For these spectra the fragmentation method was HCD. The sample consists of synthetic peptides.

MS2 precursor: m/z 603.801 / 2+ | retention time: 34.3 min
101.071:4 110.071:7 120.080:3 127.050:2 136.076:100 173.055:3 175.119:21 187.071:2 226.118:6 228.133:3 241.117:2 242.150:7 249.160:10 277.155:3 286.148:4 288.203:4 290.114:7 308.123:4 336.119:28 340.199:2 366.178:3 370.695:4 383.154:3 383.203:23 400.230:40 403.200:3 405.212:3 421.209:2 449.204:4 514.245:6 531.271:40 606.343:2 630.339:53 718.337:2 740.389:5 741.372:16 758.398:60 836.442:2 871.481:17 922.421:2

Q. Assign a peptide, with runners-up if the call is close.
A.
1. GDYLQVMPQR: high

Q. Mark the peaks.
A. 175.119 (y1); 400.230 (y3); 531.271 (y4); 630.339 (y5); 758.398 (y6); 871.481 (y7); 173.055 (b2); 336.119 (b3); 449.204 (b4); 286.148 (y2-NH3); 383.203 (y3-NH3); 514.245 (y4-NH3); 741.372 (y6-NH3); 308.123 (a3); 421.209 (a4); 226.118 (internal-PQ); 228.133 (internal-QV); 242.150 (internal-LQ); 249.160 (internal-YL-CO); 277.155 (internal-YL); 405.212 (internal-YLQ); 101.071 (immonium Q); 136.076 (immonium Y)